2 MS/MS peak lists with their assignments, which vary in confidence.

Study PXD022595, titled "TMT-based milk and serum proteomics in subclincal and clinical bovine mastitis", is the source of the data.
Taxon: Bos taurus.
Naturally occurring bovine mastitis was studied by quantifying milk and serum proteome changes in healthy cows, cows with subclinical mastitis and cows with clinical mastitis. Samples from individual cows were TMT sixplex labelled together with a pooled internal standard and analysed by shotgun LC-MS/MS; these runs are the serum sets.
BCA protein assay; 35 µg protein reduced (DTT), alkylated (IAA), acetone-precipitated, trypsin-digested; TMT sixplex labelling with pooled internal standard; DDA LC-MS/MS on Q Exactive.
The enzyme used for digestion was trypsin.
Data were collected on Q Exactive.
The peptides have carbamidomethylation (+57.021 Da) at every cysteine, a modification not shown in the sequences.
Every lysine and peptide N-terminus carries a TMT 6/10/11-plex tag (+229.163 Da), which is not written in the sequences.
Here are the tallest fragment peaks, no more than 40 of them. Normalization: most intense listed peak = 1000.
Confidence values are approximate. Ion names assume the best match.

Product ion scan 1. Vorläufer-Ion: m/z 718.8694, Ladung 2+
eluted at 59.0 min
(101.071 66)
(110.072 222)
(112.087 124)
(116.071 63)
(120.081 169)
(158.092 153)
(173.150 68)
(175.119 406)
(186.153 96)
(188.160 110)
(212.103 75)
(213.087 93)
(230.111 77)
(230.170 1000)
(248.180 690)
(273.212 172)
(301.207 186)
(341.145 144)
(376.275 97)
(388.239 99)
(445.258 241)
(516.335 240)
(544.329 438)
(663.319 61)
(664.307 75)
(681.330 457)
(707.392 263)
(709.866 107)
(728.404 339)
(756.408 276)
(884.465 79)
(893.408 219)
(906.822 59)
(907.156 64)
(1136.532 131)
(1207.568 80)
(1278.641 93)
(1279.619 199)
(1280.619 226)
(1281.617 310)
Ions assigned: 175.12 -> y1 +R, 681.33 -> y6, 893.41 -> y8 +PD, 1136.53 -> y11 +SGV, 301.21 -> b1 +A, 388.24 -> b2 +S, 445.26 -> b3 +G, 544.33 -> b4 +V, 756.41 -> b6 +PD, 884.47 -> b7 +Q, 158.09 -> y1-NH3, 663.32 -> y6-H2O, 664.31 -> y6-NH3, 273.21 -> a1, 516.34 -> a4, 709.87 -> precursor-H2O^2, 213.09 -> internal PD, 341.15 -> internal PDQ, 101.07 -> imm(Q), 112.09 -> imm(R-NH3), 120.08 -> imm(F), 230.17 -> cleaved tag
Best match: ASGVPDQFSGSR
Probability correct: 75%
Measured neutral mass: 1435.724 Da

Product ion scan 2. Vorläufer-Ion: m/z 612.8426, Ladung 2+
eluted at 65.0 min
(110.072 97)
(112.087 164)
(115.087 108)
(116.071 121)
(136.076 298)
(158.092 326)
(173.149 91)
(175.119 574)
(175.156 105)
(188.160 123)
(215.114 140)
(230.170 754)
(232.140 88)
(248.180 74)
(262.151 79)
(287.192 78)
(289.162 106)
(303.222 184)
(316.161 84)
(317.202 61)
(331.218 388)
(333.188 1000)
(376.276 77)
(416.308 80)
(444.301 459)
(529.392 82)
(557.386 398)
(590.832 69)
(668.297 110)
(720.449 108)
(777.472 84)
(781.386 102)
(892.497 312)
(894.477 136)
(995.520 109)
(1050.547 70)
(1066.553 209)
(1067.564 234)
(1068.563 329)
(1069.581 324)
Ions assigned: 175.12 -> y1 +R, 333.19 -> y3 +GT, 668.30 -> y6 +YGD, 781.39 -> y7 +I, 331.22 -> b1 +T, 444.30 -> b2 +L, 557.39 -> b3 +I, 720.45 -> b4 +Y, 777.47 -> b5 +G, 892.50 -> b6 +D, 158.09 -> y1-NH3, 316.16 -> y3-NH3, 303.22 -> a1, 416.31 -> a2, 529.39 -> a3, 112.09 -> imm(R-NH3), 136.08 -> imm(Y), 230.17 -> cleaved tag
Best match: TLIYGDGTR
Probability correct: 75%
Measured neutral mass: 1223.671 Da